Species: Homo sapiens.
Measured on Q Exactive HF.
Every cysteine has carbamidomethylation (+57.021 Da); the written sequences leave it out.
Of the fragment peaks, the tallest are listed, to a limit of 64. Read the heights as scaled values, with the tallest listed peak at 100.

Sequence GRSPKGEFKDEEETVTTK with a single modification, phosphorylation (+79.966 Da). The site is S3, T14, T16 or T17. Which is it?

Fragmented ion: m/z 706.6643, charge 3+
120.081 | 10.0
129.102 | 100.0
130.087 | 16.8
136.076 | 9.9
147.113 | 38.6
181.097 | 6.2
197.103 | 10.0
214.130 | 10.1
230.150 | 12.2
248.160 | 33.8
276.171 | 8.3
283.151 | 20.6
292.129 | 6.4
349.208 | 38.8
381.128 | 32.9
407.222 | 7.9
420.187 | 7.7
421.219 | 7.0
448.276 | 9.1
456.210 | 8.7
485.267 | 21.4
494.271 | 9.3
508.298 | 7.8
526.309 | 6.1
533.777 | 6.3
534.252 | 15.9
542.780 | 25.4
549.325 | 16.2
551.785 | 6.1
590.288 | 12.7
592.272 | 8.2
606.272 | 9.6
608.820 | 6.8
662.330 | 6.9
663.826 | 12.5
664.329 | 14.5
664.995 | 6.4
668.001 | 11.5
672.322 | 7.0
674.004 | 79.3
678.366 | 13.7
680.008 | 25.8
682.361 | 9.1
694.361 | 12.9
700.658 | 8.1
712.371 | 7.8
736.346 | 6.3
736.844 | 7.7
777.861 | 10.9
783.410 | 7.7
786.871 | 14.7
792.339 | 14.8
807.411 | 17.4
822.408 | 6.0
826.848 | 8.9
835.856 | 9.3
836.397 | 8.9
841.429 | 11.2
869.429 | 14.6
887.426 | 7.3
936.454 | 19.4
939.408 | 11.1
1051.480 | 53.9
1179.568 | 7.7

The modification is located at S3, i.e. GRS[+79.9663]PKGEFKDEEETVTTK. The modification must be on S3, not on T14, to fit b3 at 381.128, y8 at 936.454 and y9 at 1051.480. Checked against y3 at 349.208, b3 at 381.128 and y9 at 1051.480: S3 fits, no fit for T16. ion(s): y2 at 248.160, y3 at 349.208 and y9 at 1051.480 | fits: S3 | does not fit: T17.

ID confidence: secure
Marked peaks:
147.113 y1
248.160 y2
349.208 y3
448.276 y4
549.325 y5
678.366 y6
807.411 y7
936.454 y8
1051.480 y9
1179.568 y10
590.288 y10++
663.826 y11++
869.429 y15++
214.130 b2
381.128 b3
606.272 b5
792.339 b7
939.408 b8
534.252 b9++
835.856 b14++
129.102 y1-H2O
130.087 y1-NH3
230.150 y2-H2O
197.103 b2-NH3
283.151 b3-H3PO4
508.298 b5-H3PO4
694.361 b7-H3PO4
841.429 b8-H3PO4
421.219 b8-H3PO4++
485.267 b9-H3PO4++
542.780 b10-H3PO4++
736.346 b13-H3PO4++
786.871 b14-H3PO4++
826.848 b14-H2O++
836.397 b15-H3PO4++
674.004 p-H3PO4+++
700.658 p-H2O+++
276.171 internal FK
120.081 Imm-F
664.329 y11++ isotope
736.844 b13-H3PO4++ isotope